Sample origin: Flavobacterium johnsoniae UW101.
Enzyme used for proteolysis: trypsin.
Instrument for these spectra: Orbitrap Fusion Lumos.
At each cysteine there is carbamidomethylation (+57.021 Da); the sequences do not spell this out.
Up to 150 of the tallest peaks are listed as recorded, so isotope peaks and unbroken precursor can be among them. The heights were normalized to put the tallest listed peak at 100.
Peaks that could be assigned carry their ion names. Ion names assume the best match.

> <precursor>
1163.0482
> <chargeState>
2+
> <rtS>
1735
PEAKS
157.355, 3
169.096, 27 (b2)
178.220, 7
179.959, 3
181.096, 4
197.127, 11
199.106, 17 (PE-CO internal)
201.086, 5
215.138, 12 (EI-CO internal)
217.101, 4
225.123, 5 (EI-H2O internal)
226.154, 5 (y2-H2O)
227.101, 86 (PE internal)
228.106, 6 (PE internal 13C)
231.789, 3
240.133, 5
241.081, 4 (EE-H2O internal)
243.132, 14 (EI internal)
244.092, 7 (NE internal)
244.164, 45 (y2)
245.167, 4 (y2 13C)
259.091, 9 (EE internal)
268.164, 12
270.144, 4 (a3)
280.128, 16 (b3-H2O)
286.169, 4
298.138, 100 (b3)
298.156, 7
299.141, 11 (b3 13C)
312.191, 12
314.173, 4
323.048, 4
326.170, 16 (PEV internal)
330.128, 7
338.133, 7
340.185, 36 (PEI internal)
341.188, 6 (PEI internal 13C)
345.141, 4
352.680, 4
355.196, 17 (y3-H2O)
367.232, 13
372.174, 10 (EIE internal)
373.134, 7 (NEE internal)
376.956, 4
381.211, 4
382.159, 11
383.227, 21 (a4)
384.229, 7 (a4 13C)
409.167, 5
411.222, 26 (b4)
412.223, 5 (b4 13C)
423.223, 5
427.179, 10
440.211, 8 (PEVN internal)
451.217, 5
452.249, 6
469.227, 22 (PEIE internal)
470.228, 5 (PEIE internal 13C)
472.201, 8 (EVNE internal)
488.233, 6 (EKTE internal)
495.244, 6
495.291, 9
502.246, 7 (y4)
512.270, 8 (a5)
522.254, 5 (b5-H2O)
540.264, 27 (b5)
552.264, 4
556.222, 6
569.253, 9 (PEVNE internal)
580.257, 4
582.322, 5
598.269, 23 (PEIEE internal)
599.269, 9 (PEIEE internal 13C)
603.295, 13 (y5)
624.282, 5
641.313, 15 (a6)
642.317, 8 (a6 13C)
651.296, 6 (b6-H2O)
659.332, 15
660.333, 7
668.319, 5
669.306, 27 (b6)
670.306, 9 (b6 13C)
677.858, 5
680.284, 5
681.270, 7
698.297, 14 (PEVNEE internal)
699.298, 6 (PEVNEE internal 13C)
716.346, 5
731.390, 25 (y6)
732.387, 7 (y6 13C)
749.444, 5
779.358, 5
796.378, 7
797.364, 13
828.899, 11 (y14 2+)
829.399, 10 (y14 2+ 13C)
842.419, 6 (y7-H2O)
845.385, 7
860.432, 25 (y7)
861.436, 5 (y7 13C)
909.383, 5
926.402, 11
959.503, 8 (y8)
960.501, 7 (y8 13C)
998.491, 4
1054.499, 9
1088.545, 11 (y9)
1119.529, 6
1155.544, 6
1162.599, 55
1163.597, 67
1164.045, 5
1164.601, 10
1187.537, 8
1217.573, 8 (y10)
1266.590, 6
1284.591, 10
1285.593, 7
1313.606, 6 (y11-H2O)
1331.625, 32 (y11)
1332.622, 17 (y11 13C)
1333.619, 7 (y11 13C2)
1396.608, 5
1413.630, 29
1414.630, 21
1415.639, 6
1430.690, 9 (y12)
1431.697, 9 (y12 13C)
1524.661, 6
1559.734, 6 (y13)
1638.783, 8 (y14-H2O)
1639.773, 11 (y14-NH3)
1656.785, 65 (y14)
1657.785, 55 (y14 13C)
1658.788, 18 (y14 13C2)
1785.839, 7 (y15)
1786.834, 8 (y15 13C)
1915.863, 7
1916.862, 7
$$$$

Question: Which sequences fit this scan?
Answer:
* APEIEEPEVNEEVEKTEEPK, probability 0.99

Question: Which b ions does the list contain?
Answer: b2, b3, b4, b5 and b6.

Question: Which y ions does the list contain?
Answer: y2, y4, y5, y6, y7, y8, y9, y10, y11, y12, y13, y14 and y15.